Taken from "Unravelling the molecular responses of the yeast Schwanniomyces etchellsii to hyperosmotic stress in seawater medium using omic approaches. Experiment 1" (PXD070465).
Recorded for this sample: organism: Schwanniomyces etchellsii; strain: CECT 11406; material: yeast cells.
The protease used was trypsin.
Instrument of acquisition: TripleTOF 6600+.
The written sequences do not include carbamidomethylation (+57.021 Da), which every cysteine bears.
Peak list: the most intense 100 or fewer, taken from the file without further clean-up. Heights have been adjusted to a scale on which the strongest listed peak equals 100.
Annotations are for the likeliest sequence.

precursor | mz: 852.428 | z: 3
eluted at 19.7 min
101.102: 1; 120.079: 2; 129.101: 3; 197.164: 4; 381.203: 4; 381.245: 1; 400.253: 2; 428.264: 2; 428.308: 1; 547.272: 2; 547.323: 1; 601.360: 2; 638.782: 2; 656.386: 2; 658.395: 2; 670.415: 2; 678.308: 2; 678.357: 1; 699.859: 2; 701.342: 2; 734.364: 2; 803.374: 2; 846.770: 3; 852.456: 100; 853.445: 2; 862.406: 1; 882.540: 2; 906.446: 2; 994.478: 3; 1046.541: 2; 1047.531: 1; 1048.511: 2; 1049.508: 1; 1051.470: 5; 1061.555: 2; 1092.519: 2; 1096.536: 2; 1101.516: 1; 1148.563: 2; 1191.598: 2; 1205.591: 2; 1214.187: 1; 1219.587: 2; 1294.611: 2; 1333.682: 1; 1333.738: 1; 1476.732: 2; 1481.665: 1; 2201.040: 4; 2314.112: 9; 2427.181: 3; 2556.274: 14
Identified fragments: 2314.112 y23, 1051.470 y21^2, 2201.040 y22, 846.770 parent-NH3^3, 2427.181 y24, 120.079 imm F, 670.415 b6, 699.859 b13^2, 1148.563 y23-H2O^2, 1205.591 y24-NH3^2, 1294.611 y13
Likeliest peptide: KIIVDTYGGWGAHGGGAFSGKDFSK, fairly high, 90%
Mods: none; Molecular formula: C117H171N31O34; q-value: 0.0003; Residues whose order the peaks leave open: D5-T6, Y7-A12, G14-K25